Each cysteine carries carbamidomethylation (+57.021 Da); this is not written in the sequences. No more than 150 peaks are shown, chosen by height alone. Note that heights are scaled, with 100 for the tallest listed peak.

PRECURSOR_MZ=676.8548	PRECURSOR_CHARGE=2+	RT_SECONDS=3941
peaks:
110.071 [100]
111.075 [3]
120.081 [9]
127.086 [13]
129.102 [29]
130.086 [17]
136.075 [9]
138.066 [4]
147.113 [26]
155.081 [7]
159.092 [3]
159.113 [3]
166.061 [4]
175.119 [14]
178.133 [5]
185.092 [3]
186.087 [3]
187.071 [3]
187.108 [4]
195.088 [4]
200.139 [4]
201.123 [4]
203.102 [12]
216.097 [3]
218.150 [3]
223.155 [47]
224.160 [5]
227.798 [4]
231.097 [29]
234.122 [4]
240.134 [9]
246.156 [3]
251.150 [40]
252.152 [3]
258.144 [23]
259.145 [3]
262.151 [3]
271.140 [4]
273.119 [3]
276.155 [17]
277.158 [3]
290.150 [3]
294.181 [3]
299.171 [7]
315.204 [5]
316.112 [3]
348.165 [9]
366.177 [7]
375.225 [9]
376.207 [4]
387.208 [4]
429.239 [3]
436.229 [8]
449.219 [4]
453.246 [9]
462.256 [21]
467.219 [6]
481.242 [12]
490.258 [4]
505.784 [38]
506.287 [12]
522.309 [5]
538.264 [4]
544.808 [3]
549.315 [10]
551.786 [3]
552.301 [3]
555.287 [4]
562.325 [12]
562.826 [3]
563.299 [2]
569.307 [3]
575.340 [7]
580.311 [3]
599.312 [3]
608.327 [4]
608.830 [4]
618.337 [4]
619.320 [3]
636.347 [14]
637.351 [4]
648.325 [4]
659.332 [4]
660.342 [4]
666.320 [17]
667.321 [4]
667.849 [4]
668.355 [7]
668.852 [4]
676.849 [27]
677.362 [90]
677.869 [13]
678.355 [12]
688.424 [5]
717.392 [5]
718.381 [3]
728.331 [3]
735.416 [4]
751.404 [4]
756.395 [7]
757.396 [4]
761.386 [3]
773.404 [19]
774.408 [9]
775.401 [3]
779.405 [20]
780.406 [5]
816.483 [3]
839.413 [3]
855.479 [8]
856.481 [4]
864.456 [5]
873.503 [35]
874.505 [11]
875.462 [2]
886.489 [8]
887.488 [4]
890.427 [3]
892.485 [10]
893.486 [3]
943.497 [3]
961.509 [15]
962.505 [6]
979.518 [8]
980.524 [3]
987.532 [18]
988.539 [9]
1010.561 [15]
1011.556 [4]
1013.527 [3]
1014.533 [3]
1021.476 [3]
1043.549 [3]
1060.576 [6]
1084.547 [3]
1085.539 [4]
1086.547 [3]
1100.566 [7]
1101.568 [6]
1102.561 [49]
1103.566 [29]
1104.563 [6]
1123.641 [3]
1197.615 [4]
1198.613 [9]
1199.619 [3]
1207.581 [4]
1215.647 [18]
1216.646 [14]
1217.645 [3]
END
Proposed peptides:
#1 HLDTLHNFVTR - 99%
Molecular formula: C60H93N19O17
Calculated mass: 1351.6997 Da
Precursor error: -3.4 ppm
Intensity explained: 36%
Bond coverage: 7 of 10
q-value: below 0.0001
Organism: Mus musculus
Precursor neutral mass: 1351.695 Da
Fragment assignments:
175.119  y1
636.347  y5
773.404  y6
387.208  y6^2
886.489  y7
987.532  y8
1102.561  y9
551.786  y9^2
1215.647  y10
608.327  y10^2
251.150  b2
366.177  b3
467.219  b4
580.311  b5
618.337  y5-H2O
619.320  y5-NH3
1084.547  y9-H2O
1085.539  y9-NH3
1198.613  y10-NH3
348.165  b3-H2O
449.219  b4-H2O
223.155  a2
667.849  parent-H2O^2
110.071  imm H
120.081  imm F
111.075  imm H iso1
224.160  a2 iso1
252.152  b2 iso1
608.830  y10^2 iso1
637.351  y5 iso1
774.408  y6 iso1
887.488  y7 iso1
988.539  y8 iso1
1086.547  y9-NH3 iso1
1103.566  y9 iso1
1104.563  y9 iso2
1199.619  y10-NH3 iso1
1216.646  y10 iso1
1217.645  y10 iso2

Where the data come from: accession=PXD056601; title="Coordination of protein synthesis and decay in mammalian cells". The sample was sourced from Mus musculus. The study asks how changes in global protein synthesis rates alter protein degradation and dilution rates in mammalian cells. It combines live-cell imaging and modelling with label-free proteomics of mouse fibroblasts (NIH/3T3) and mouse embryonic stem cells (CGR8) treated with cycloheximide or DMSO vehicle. The peptides come from proteins digested with trypsin. Precursors were fragmented using HCD; instrument: Orbitrap Exploris 480.